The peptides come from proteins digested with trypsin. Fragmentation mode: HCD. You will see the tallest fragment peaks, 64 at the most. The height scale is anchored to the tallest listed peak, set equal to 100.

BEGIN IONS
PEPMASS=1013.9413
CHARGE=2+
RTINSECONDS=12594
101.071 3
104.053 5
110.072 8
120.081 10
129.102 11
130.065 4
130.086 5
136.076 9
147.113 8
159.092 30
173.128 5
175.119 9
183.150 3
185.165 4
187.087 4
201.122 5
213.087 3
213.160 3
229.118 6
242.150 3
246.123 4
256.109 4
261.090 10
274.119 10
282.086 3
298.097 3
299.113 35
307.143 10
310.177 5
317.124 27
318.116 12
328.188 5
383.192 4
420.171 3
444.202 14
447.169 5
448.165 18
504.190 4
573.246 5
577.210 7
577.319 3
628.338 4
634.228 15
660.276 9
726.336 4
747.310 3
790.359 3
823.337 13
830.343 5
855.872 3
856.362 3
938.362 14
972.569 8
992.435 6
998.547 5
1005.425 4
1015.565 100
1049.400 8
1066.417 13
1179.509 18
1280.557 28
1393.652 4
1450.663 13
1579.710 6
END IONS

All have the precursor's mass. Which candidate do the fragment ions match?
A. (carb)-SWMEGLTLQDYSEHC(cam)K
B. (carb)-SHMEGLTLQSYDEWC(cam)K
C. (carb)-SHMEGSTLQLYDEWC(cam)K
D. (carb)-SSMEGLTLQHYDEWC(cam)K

Candidate A. Matches (b and y ions) = 20 for A, 2 for B, 2 for C and 2 for D.

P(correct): 0.99
Matched peaks:
* 147.11 = y1 +K
* 307.14 = y2 +C(cam)
* 444.20 = y3 +H
* 573.25 = y4 +E
* 660.28 = y5 +S
* 823.34 = y6 +Y
* 938.36 = y7 +D
* 1066.42 = y8 +Q
* 1179.51 = y9 +L
* 1280.56 = y10 +T
* 1393.65 = y11 +L
* 1450.66 = y12 +G
* 1579.71 = y13 +E
* 790.36 = y13^2+
* 855.87 = y14^2+ +M
* 317.12 = b2 +(carb)-SW
* 448.17 = b3 +M
* 577.21 = b4 +E
* 634.23 = b5 +G
* 747.31 = b6 +L
* 129.10 = y1-18
* 130.09 = y1-17
* 1049.40 = y8-17
* 299.11 = b2-18
* 830.34 = b7-18
* 420.17 = a3
* 1005.43 = parent-17^2+
* 242.15 = internal-LQ
* 261.09 = internal-ME
* 298.10 = internal-HC(cam)
* 447.17 = internal-WME
* 504.19 = internal-WMEG
* 101.07 = immonium Q
* 104.05 = immonium M
* 110.07 = immonium H
* 136.08 = immonium Y
* 159.09 = immonium W